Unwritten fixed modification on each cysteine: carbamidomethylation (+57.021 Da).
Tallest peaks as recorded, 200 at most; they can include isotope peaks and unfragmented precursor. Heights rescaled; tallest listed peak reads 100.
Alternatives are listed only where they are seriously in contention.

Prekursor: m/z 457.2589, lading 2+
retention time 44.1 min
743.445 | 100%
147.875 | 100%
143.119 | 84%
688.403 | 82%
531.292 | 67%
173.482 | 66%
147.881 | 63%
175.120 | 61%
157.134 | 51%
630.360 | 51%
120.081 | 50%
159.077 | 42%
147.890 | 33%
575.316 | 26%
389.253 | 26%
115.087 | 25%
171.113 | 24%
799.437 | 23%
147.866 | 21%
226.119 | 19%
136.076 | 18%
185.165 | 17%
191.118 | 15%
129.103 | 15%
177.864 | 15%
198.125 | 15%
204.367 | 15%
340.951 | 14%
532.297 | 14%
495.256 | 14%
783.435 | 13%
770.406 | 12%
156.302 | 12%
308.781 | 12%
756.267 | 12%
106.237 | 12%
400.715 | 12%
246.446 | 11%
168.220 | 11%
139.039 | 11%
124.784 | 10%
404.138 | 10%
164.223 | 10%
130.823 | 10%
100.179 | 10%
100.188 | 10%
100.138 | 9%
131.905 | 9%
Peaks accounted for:
y1 175.120
a2 198.125
b2 226.119
y3 389.253
y5 575.316
y6 688.403
y7-NH3 799.437
Likeliest peptide: PQLADLTR
Match probability: 95%
PTMs: none
Formula: C39H68N12O13
Monoisotopic mass: 912.5029 Da
Precursor mass error: +0.4 ppm
Bonds covered: 4 of 7
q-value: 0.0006
Source protein: Tetratricopeptide TPR_2 repeat protein (DVU_2211, Q729Y6)
Location: 2-9
Protein's organism: Nitratidesulfovibrio vulgaris
Measured neutral mass: 912.503 Da
Stretches of unproven order: P1-Q2, A4-D5, L6-T7

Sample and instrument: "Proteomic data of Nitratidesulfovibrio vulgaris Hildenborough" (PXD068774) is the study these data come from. The specimen is from Nitratidesulfovibrio vulgaris str. Hildenborough. The sample: strain: Hildenborough DSM 644; material: whole cell pellet; treatment: no sulfamethoxazole; dose: 0 µM; medium: hydrogen, acetate, sulfate; time: day 31, late stationary phase; extract: tryptic digest of crude extract. Digestion of the proteins employed trypsin. MS/MS on Orbitrap Fusion, fragmentation by HCD.